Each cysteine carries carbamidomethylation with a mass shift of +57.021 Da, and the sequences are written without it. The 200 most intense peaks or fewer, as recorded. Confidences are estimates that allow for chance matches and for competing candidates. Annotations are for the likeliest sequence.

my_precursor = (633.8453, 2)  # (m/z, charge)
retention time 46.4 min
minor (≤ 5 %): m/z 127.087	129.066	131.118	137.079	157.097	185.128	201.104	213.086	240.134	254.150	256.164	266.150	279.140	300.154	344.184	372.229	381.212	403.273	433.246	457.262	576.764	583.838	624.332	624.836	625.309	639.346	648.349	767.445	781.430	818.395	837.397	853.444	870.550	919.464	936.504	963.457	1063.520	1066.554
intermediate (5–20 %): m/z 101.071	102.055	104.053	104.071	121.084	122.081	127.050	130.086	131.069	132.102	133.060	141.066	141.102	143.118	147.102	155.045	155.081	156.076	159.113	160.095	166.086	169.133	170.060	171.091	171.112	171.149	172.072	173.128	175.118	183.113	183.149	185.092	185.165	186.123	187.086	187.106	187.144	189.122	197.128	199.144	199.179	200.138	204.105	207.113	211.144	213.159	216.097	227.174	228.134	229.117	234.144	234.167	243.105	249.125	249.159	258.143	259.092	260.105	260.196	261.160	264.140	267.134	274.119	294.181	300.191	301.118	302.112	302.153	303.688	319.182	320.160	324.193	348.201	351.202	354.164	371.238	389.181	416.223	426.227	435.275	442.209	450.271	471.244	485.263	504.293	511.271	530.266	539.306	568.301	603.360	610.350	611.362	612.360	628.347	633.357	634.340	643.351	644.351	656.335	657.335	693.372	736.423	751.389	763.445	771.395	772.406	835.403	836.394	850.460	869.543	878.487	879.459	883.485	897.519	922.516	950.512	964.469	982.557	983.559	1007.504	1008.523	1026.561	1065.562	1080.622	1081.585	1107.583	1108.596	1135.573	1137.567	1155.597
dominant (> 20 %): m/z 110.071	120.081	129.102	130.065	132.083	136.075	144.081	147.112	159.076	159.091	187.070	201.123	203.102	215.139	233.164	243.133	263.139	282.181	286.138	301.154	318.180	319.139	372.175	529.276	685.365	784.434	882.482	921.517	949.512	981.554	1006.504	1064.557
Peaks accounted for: 102.055 [imm. E]; 132.102 [y1]; 159.076 [a2]; 159.091 [imm. W]; 160.095 [imm. W 13C]; 187.070 [b2]; 258.143 [a3]; 286.138 [b3]; 318.180 [y2]; 319.182 [y2 13C]; 320.160 [b6-NH3^2]; 568.301 [b10^2]; 611.362 [y5]; 624.836 [parent-H2O^2]; 656.335 [b6]; 657.335 [b6 13C]; 767.445 [y6]; 882.482 [y7]; 883.485 [y7 13C]; 921.517 [a9]; 922.516 [a9 13C]; 949.512 [b9]; 950.512 [b9 13C]; 981.554 [y8]; 982.557 [y8 13C]; 983.559 [y8 13C2]; 1080.622 [y9]; 1135.573 [b10]
Leading candidate: GEVVDRPPVWL - confident
Modifications: none | Molecular formula: C59H91N15O16 | Neutral mass: 1265.676 Da | Peptide ends: one end was not made by the enzyme | Residues whose order the peaks leave open: G1-E2, P7-V9

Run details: Taxon: Arabidopsis thaliana. Sample conditions: material: anthers; time: flower stage 12-15; genotype: wild type; extract: anti-FLAG immunoprecipitation. Protease for the digest: trypsin. Mass spectrometer: LTQ. Fragmentation method: HCD.